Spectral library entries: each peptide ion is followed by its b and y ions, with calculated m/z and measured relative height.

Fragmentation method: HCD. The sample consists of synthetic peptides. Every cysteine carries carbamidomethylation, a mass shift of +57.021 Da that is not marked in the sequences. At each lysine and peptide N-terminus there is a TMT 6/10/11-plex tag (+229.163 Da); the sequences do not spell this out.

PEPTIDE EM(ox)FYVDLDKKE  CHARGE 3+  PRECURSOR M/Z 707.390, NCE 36
peak 148.060 10 y1
peak 359.213 270 b1
peak 431.792 999 y3^2
peak 489.305 60 y4^2
peak 505.318 80 y2
peak 506.248 50 b2
peak 545.847 929 y5^2
peak 603.361 70 y6^2
peak 652.895 80 y7^2
peak 653.317 20 b3
peak 734.427 80 y8^2
peak 807.961 70 y9^2
peak 816.380 20 b4
peak 862.576 40 y3
peak 881.479 20 y10^2
peak 977.603 30 y4
peak 1030.475 60 b6
peak 1090.687 20 y5
peak 1205.714 30 y6
peak 1258.586 30 b8
peak 1304.783 20 y7

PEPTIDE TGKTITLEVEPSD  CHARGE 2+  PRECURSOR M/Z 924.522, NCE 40
peak 134.045 40 y1
peak 221.077 370 y2
peak 318.130 509 y3
peak 331.218 70 b1
peak 388.239 20 b2
peak 530.842 699 b6^2
peak 587.384 440 b7^2
peak 651.905 999 b8^2
peak 701.440 110 b9^2
peak 745.497 100 b3
peak 765.961 40 b10^2
peak 846.545 110 b4
peak 959.629 80 b5
peak 1060.677 100 b6
peak 1173.761 60 b7
peak 1302.803 120 b8
peak 1401.872 30 b9
peak 1530.914 10 b10

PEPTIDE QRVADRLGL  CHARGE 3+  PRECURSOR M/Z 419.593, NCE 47
peak 132.102 380 y1
peak 189.123 220 y2
peak 257.669 380 b2^2
peak 302.207 30 y3
peak 307.203 60 b3^2
peak 342.721 110 b4^2
peak 358.229 679 b1
peak 400.235 999 b5^2
peak 450.275 10 y8^2
peak 458.309 230 y4
peak 514.330 20 b2
peak 573.336 110 y5
peak 644.373 260 y6
peak 684.435 20 b4
peak 743.441 80 y7
peak 799.462 100 b5

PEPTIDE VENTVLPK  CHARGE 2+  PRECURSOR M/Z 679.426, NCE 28
peak 329.239 290 b1
peak 376.276 110 y1
peak 458.281 210 b2
peak 473.328 999 y2
peak 572.324 90 b3
peak 586.413 240 y3
peak 673.372 160 b4
peak 685.481 90 y4
peak 772.440 240 b5
peak 786.529 50 y5
peak 885.524 320 b6
peak 900.572 70 y6
peak 1029.614 90 y7

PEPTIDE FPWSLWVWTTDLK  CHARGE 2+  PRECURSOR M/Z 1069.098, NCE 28
peak 376.276 549 y1
peak 377.239 999 b1
peak 474.291 140 b2
peak 489.360 789 y2
peak 604.387 150 y3
peak 660.371 110 b3
peak 705.434 160 y4
peak 747.403 240 b4
peak 806.482 350 y5
peak 860.487 350 b5
peak 880.982 120 y12^2
peak 992.561 739 y6
peak 1046.566 539 b6
peak 1091.630 390 y7
peak 1145.635 440 b7
peak 1277.709 460 y8
peak 1331.714 150 b8
peak 1390.793 140 y9
peak 1477.825 170 y10
peak 1648.836 190 b11
peak 1760.957 559 y12
peak 1761.920 240 b12

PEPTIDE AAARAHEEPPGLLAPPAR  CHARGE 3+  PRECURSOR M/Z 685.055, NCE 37
peak 175.119 566 y1
peak 300.195 67 b4^2
peak 301.207 100 b1
peak 372.244 33 b2
peak 404.243 133 b6^2
peak 440.262 333 y4
peak 443.282 33 b3
peak 468.764 300 b7^2
peak 494.801 333 y10^2
peak 511.299 200 y5
peak 533.286 666 b8^2
peak 581.812 200 b9^2
peak 624.383 166 y6
peak 658.849 400 b11^2
peak 715.391 500 b12^2
peak 771.933 366 b13^2
peak 794.488 166 y8
peak 807.452 266 b14^2
peak 876.979 67 y17^2
peak 891.541 366 y9
peak 936.521 67 b7
peak 988.594 999 y10
peak 1065.564 200 b8
peak 1117.636 166 y11
peak 1246.679 100 y12
peak 1383.738 67 y13
peak 1429.775 33 b12
peak 1454.775 67 y14

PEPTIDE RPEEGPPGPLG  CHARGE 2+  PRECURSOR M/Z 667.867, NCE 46
peak 189.123 90 y2
peak 286.176 150 y3
peak 386.271 250 b1
peak 399.719 470 b5^2
peak 440.250 130 y5
peak 448.245 999 b6^2
peak 496.772 190 b7^2
peak 525.282 200 b8^2
peak 537.303 150 y6
peak 573.809 40 b9^2
peak 612.367 110 b3
peak 741.409 210 b4
peak 798.431 440 b5
peak 895.484 80 b6
peak 992.536 100 b7
peak 1049.558 240 b8

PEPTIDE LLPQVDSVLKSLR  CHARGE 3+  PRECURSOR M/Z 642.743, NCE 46
peak 175.119 400 y1
peak 288.203 40 y2
peak 343.254 999 b1
peak 366.750 20 y4^2
peak 375.235 70 y3
peak 423.292 20 y5^2
peak 456.338 939 b2
peak 472.826 20 y6^2
peak 516.342 290 y7^2
peak 553.391 40 b3
peak 573.856 20 y8^2
peak 623.390 30 y9^2
peak 681.450 230 b4
peak 687.419 40 y10^2
peak 732.493 50 y4
peak 735.946 180 y11^2
peak 780.518 30 b5
peak 792.488 30 y12^2
peak 845.577 80 y5
peak 876.555 60 b12^2
peak 895.545 70 b6
peak 944.645 40 y6
peak 982.577 40 b7
peak 1031.677 120 y7
peak 1081.646 20 b8
peak 1146.704 110 y8
peak 1194.729 10 b9
peak 1245.773 90 y9
peak 1373.831 30 y10
peak 1470.884 80 y11

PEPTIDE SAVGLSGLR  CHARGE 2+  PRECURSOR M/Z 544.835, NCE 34
peak 175.119 100 y1
peak 317.202 30 b1
peak 388.239 20 b2
peak 487.308 20 b3
peak 545.341 999 y5
peak 602.362 10 y6
peak 657.413 20 b5
peak 744.445 10 b6
peak 772.468 10 y8
peak 801.467 30 b7
peak 914.551 10 b8

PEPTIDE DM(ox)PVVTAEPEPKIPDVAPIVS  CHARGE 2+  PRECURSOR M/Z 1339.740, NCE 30
peak 205.118 50 y2
peak 345.197 330 b1
peak 415.255 300 y4
peak 486.292 150 y5
peak 492.233 290 b2
peak 688.354 170 b4
peak 787.422 290 b5
peak 797.440 350 y8
peak 884.981 230 b12^2
peak 888.470 130 b6
peak 910.524 170 y9
peak 941.523 969 b13^2
peak 959.507 190 b7
peak 1047.563 569 b15^2
peak 1088.550 599 b8
peak 1097.098 430 b16^2
peak 1132.616 999 b17^2
peak 1237.684 270 b19^2
peak 1287.219 390 b20^2
peak 1314.645 230 b10
peak 1364.835 370 y11
peak 1590.930 300 y13
peak 1719.973 60 y14
peak 1882.040 110 b13
peak 1892.058 60 y16

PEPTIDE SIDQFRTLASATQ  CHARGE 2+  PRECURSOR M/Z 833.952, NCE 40
peak 147.076 490 y1
peak 248.124 390 y2
peak 317.202 529 b1
peak 319.161 20 y3
peak 406.193 10 y4
peak 430.286 210 b2
peak 488.774 130 b6^2
peak 539.298 60 b7^2
peak 545.313 999 b3
peak 595.840 70 b8^2
peak 631.359 80 b9^2
peak 673.372 460 b4
peak 674.875 170 b10^2
peak 710.393 80 b11^2
peak 760.917 40 b12^2
peak 820.440 180 b5
peak 847.463 100 y8
peak 976.541 40 b6
peak 994.532 110 y9
peak 1077.589 30 b7
peak 1122.590 310 y10
peak 1237.617 90 y11
peak 1348.742 20 b10
peak 1350.701 30 y12
peak 1419.779 20 b11

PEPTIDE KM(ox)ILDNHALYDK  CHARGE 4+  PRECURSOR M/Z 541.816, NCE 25
peak 327.687 20 y3^2
peak 376.276 220 y1
peak 384.229 20 y4^2
peak 442.925 639 b7^3
peak 466.604 999 b8^3
peak 488.277 30 y6^2
peak 491.303 250 y2
peak 504.299 500 b9^3
peak 538.333 270 b5^2
peak 545.298 160 y7^2
peak 558.653 100 b10^3
peak 595.354 410 b6^2
peak 596.995 50 b11^3
peak 654.366 569 y3
peak 663.884 150 b7^2
peak 699.402 50 b8^2
peak 767.450 460 y4
peak 838.487 90 y5